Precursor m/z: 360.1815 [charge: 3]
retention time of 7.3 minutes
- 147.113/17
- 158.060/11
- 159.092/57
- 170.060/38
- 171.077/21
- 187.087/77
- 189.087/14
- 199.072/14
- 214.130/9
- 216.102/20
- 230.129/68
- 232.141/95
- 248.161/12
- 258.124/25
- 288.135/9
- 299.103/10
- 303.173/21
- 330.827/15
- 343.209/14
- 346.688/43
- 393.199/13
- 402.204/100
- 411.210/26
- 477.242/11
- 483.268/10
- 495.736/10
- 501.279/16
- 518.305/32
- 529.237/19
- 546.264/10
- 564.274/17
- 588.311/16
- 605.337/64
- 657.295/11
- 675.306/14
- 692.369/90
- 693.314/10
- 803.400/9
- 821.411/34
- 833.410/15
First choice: AWESSSRQK
Confidence: very high
Alternative assignments: n/a
Mass error: +2.2 ppm
Share of listed intensity explained: 56%
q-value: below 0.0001
Precursor neutral mass: 1077.523 Da
Residues whose order the peaks leave open: A1-W2, S6-Q8
Fragment assignments: 147.11: y1, 518.31: y4, 605.34: y5, 303.17: y5²⁺, 692.37: y6, 346.69: y6²⁺, 821.41: y7, 411.21: y7²⁺, 258.12: b2, 501.28: y4-NH3, 588.31: y5-NH3, 803.40: y7-H2O, 402.20: y7-H2O²⁺, 495.74: y8-NH3²⁺, 230.13: a2, 159.09: imm W

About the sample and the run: Species listed for the study: Homo sapiens and Mus musculus. Sample details: genotype: JMJD5 catalytically dead mutant. Protease: trypsin. The fragmentation method was HCD, and the measurements were made on Orbitrap Fusion Lumos.